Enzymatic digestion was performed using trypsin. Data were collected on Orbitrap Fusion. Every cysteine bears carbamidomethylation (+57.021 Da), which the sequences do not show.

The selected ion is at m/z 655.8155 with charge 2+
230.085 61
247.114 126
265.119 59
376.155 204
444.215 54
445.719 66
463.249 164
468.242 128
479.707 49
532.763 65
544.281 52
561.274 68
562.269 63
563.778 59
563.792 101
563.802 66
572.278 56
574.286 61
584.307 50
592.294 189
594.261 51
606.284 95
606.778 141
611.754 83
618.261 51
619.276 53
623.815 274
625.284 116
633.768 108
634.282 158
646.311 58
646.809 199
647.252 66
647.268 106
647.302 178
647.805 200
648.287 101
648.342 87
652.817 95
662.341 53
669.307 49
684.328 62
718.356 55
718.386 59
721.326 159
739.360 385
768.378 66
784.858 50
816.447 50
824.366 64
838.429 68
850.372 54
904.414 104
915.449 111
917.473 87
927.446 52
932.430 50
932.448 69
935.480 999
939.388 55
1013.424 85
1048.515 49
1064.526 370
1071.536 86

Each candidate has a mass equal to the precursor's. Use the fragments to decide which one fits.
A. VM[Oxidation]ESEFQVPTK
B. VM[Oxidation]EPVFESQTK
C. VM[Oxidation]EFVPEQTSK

Candidate B, VM[Oxidation]EPVFESQTK. A count of matched b and y ions gives 7 for A, 12 for B and 9 for C.

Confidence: almost certain
Fragment ions: b2 (247.114), b3 (376.155), y4 (463.249), y8²⁺ (468.242), y9²⁺ (532.763), a5 (544.281), b5 (572.278), y5-H2O (574.286), y5 (592.294), y10²⁺ (606.284), parent-CH4SO²⁺ (623.815), parent-H2O²⁺ (646.809), parent-NH3²⁺ (647.302), parent-NH3²⁺ isotope (647.805), y6 (739.360), y7 (838.429), y8-H2O (917.473), y8 (935.480), y9 (1064.526)